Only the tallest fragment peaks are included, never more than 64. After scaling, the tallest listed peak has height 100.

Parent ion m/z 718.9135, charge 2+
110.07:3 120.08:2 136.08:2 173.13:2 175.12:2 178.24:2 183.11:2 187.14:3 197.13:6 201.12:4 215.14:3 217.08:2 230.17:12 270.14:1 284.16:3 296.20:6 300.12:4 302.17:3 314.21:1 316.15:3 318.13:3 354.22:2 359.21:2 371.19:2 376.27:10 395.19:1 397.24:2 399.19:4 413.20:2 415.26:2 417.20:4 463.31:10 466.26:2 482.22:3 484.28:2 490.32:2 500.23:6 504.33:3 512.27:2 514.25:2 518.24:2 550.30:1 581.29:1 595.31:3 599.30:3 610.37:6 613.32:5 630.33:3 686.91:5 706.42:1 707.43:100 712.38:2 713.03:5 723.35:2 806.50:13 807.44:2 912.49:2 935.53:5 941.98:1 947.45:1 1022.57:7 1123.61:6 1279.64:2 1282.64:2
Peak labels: 376.27 -> y1 +K[+229.1629], 463.31 -> y2 +S, 610.37 -> y3 +F, 707.43 -> y4 +P, 806.50 -> y5 +V, 935.53 -> y6 +E, 1022.57 -> y7 +S, 1123.61 -> y8 +T, 215.14 -> b2 +IT, 314.21 -> b3 +V, 415.26 -> b4 +T, 197.13 -> b2-H2O, 296.20 -> b3-H2O, 397.24 -> b4-H2O, 484.28 -> b5-H2O, 613.32 -> b6-H2O, 187.14 -> a2, 173.13 -> TV-CO internal, 183.11 -> TV-H2O internal, 201.12 -> TV internal, 217.08 -> SE internal, 284.16 -> TVT-H2O internal, 300.12 -> TSE-H2O internal, 302.17 -> TVT internal, 316.15 -> SEV internal, 318.13 -> TSE internal, 413.20 -> SEVP internal, 417.20 -> VTSE internal, 120.08 -> imm F, 230.17 -> cleaved tag
Top hit: ITVTSEVPFSK[+229.1629]
Estimated confidence: firm, 99%
Calculated monoisotopic mass: 1435.8125 Da
Backbone bonds with an ion: 9 of 10
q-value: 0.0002
Protein: Large ribosomal subunit protein eL22 (RPL22, A0ABI8AE62)

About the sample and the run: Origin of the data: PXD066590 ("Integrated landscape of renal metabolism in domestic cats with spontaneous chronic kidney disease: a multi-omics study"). Origin (species): Felis catus. The study profiles metabolic reprogramming in the kidneys of domestic cats with spontaneous chronic kidney disease, comparing healthy controls, early-stage (IRIS 1/2) and late-stage (IRIS 3/4) CKD. Renal cortex and medulla proteomes were measured with TMT 6-plex multiplexing, with pooled reference channels in every set, alongside serum metabolomics and tissue RNA-seq. The sample: material: kidney cortex. Cleavage enzyme: trypsin. These spectra were measured on Orbitrap Fusion Lumos.